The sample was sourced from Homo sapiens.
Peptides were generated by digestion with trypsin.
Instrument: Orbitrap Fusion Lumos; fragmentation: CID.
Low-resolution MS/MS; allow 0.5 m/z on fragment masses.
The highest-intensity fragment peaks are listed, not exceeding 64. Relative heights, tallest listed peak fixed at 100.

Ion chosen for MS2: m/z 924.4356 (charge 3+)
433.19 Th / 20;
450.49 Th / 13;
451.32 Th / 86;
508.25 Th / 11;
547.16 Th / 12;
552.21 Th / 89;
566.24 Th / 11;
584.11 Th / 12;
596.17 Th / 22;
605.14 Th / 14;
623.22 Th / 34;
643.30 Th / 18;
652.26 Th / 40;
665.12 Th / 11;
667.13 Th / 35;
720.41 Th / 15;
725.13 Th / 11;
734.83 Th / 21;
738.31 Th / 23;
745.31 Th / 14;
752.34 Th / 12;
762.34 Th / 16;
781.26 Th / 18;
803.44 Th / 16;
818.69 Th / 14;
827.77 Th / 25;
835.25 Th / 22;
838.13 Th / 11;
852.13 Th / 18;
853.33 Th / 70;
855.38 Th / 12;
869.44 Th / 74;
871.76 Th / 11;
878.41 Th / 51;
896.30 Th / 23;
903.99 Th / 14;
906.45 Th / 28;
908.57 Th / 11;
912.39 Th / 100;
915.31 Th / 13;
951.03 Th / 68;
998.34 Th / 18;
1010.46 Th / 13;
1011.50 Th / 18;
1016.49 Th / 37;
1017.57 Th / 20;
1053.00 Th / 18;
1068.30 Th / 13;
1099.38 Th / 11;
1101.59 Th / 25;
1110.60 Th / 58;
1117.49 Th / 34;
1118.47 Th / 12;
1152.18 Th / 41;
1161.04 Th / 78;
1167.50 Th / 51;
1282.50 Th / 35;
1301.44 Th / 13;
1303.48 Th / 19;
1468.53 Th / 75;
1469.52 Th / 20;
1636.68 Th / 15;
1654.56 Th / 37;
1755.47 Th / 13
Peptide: [TMTpro]-QYANDN[Deamidated]GVDGEWTYDDATK[TMTpro]
Probability correct: 95%
PTMs: a TMTpro tag on the N-terminus, deamidation on N6 and a TMTpro tag on K19; Formula: C108[13C]14H177N25[15N]4O44; Precursor error: -0.2 ppm; Share of listed intensity explained: 73%; Residues whose order the peaks leave open: G10-E11
Annotation:
- 451.32: y1
- 552.21: y2
- 623.22: y3
- 738.31: y4
- 853.33: y5
- 1016.49: y6
- 1117.49: y7
- 1303.48: y8
- 652.26: y8 2+
- 745.31: y10 2+
- 852.13: y12 2+
- 1053.00: y16 2+
- 433.19: b1
- 596.17: b2
- 667.13: b3
- 781.26: b4
- 896.30: b5
- 1011.50: b6
- 1068.30: b7
- 1167.50: b8
- 1282.50: b9
- 1468.53: b11
- 734.83: b11 2+
- 1654.56: b12
- 827.77: b12 2+
- 878.41: b13 2+
- 1110.60: b17 2+
- 1161.04: b18 2+
- 835.25: y5-H2O
- 998.34: y6-H2O
- 1099.38: y7-H2O
- 871.76: y13-H2O 2+
- 869.44: b13-H2O 2+
- 951.03: b14-H2O 2+
- 1101.59: b17-H2O 2+
- 1118.47: y7 isotope
- 1469.52: b11 isotope